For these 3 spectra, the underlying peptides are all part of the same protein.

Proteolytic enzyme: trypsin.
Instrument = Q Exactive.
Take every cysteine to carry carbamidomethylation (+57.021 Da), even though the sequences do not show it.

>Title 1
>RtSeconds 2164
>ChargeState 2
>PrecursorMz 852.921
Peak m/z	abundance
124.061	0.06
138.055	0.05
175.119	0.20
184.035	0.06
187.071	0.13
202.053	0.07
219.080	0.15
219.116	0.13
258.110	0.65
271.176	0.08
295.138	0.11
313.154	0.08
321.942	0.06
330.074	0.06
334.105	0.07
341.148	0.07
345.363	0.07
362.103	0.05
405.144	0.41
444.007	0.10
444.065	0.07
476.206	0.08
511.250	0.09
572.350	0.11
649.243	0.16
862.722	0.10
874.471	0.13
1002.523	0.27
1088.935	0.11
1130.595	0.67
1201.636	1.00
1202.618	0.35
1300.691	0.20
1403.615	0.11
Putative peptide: ADAM[+15.9949]VAGAQNSTANVLR
Probability: 0.99
Alternative assignments: n/a
Ion assignments:
  175.119 y1+
  187.071 b2+
  219.080 int AM[+15.9949]
  258.110 b3+
  271.176 y2-NH3+
  334.105 int DAM[+15.9949]
  341.148 b4-CH4SO+
  405.144 b4+
  511.250 b6-CH4SO+
  572.350 y5+
  874.471 y8+
  1002.523 y9+
  1130.595 y11+
  1201.636 y12+
  1300.691 y13+

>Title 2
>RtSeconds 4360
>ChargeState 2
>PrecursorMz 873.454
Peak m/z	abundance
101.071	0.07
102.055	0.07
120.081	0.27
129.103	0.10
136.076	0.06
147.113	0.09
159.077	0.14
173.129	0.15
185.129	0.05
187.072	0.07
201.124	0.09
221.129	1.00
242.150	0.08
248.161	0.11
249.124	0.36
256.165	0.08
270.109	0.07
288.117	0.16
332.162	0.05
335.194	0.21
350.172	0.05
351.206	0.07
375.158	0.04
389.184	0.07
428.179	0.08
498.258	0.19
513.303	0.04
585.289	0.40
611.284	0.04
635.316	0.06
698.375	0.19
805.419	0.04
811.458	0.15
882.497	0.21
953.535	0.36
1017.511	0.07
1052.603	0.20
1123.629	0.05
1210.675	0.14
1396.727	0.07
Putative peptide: TFTGESAVAALLSYSTK
Probability: 0.99
Alternative assignments: n/a
Ion assignments:
  102.055 imm. E
  120.081 imm. F
  129.103 y1-H2O+
  136.076 imm. Y
  147.113 y1+
  159.077 int TG
  173.129 int LS-CO
  185.129 int AL
  187.072 int GE
  201.124 int LS
  221.129 a2+
  242.150 int AVA
  248.161 y2+
  249.124 b2+
  256.165 int AAL
  332.162 b3-H2O+
  335.194 y3+
  350.172 b3+
  389.184 b4-H2O+
  498.258 y4+
  585.289 y5+
  698.375 y6+
  811.458 y7+
  882.497 y8+
  953.535 y9+
  1052.603 y10+
  1123.629 y11+
  1210.675 y12+
  1396.727 y14+

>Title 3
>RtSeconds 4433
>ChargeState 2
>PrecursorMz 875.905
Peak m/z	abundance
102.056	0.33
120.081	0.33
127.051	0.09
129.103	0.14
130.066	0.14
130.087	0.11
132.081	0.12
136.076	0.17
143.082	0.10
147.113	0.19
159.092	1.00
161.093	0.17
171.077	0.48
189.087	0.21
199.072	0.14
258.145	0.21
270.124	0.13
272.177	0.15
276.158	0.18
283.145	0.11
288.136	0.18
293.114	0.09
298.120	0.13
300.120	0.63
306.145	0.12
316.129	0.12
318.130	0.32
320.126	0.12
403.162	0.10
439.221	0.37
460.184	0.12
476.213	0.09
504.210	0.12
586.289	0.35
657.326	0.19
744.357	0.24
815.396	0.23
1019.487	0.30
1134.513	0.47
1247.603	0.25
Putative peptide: TSEWLDGFASAFYEK
Probability: 0.99
Alternative assignments: n/a
Ion assignments:
  102.056 imm. E
  120.081 imm. F
  129.103 y1-H2O+
  130.087 y1-NH3+
  136.076 imm. Y
  147.113 y1+
  159.092 imm. W
  161.093 a2+
  171.077 b2-H2O+
  189.087 b2+
  258.145 y2-H2O+
  276.158 y2+
  288.136 int EW-CO
  293.114 int YE
  298.120 int EW-H2O
  300.120 b3-H2O+
  306.145 int FAS
  316.129 int EW
  318.130 b3+
  320.126 int DGF
  403.162 int SEW
  439.221 y3+
  476.213 a4+
  504.210 b4+
  586.289 y4+
  657.326 y5+
  744.357 y6+
  815.396 y7+
  1019.487 y9+
  1134.513 y10+
  1247.603 y11+

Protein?
Phosphate acetyltransferase (pta, A0A0B7GS72, Treponema phagedenis).

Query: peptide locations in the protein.
TSEWLDGFASAFYEK (74-88), ADAMVAGAQNSTANVLR (119-135), TFTGESAVAALLSYSTK (198-214).

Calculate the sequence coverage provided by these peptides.
15%, that is 49 of 335 residues.